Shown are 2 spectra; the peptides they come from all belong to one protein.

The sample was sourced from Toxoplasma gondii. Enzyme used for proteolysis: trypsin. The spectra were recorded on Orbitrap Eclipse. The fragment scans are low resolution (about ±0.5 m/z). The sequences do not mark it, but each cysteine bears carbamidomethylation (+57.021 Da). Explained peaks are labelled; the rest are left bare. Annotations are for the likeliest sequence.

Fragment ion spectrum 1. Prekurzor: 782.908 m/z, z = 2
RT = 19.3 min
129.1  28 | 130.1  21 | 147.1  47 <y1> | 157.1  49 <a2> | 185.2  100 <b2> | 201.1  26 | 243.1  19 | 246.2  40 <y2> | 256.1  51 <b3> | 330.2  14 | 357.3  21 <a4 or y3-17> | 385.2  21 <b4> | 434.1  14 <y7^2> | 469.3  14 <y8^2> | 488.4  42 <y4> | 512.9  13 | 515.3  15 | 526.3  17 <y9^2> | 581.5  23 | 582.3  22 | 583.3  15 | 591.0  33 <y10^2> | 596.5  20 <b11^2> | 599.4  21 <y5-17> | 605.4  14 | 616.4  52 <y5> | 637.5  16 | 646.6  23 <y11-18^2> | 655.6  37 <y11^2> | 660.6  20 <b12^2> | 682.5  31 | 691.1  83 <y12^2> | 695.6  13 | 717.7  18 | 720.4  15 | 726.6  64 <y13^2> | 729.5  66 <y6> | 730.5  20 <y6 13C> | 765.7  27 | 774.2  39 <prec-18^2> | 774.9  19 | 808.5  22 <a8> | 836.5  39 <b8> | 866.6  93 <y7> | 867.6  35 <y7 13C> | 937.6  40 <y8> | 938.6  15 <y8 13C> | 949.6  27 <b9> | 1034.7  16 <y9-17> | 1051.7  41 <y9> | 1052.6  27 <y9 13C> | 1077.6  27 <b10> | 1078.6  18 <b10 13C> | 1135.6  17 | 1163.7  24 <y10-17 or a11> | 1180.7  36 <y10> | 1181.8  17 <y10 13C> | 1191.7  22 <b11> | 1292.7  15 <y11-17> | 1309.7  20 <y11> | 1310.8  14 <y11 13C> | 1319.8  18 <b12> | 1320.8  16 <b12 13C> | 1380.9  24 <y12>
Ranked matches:
1. LAAEENAHLQNQVK (prob. 99%)

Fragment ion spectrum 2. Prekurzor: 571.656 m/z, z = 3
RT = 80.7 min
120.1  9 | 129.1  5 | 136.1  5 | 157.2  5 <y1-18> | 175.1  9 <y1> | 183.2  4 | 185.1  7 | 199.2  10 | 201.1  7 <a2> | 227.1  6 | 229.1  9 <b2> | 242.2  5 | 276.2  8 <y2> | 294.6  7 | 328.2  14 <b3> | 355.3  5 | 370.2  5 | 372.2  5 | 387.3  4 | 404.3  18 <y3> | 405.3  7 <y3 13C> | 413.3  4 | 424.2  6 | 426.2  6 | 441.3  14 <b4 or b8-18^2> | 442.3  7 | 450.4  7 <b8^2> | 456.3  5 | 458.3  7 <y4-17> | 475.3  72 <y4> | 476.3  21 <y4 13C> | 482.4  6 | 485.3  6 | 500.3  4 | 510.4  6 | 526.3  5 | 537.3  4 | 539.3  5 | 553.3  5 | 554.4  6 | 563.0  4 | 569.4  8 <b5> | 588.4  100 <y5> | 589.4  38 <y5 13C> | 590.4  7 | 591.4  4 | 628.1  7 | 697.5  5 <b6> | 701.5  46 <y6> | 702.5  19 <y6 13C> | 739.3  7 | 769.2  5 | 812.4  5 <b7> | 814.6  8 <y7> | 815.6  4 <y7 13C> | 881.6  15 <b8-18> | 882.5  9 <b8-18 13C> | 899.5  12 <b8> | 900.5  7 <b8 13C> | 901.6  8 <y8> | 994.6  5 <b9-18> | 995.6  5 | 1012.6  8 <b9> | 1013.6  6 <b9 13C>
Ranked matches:
1. IDVLQQDSLILAQTR (prob. 99%)

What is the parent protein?
Proteophosphoglycan PPG1 (PPG1, A0A125YQC7).